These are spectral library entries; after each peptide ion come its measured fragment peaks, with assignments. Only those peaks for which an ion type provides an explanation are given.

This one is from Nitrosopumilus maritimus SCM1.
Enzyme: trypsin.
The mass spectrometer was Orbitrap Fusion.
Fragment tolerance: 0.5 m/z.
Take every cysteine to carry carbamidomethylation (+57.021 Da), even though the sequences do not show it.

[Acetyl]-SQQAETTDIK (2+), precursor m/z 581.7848
129.07	51	y1-H2O
147.12	25	y1
240.14	80	b2-H2O
258.09	12	b2
260.17	40	y2
368.17	7	b3-H2O
375.35	13	y3
386.18	23	b3
429.15	6	a4
457.21	19	b4
476.33	18	y4
577.31	38	y5
578.35	11	y5 M+1
688.34	8	y6-H2O
706.36	53	y6
707.35	19	y6 M+1
759.42	6	y7-H2O
777.47	100	y7
778.42	36	y7 M+1
887.47	10	y8-H2O
888.48	27	y8-NH3
889.48	9	y8-NH3 M+1
905.48	32	y8
906.48	17	y8 M+1
1016.52	9	b9 or y9-NH3
Match confidence: 99%

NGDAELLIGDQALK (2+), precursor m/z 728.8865
129.12	55	y1-H2O
147.09	19	y1
172.12	38	b2
243.15	22	y2-NH3
270.17	17	b3-NH3
287.13	39	b3
341.13	19	b4-NH3
358.18	17	b4
459.29	27	y4
470.28	26	b5-NH3
487.31	29	b5
557.43	16	y5-NH3
600.32	25	b6
631.40	100	y6
632.33	32	y6 M+1
663.07	18	y13-H2O(2+)
696.31	19	b7-NH3
713.36	21	b7
720.01	28	prec-H2O(2+)
744.49	88	y7
745.44	28	y7 M+1
857.53	87	y8
858.58	34	y8 M+1
970.61	89	y9
971.63	36	y9 M+1
1099.70	31	y10
1170.71	23	y11
Match confidence: 99%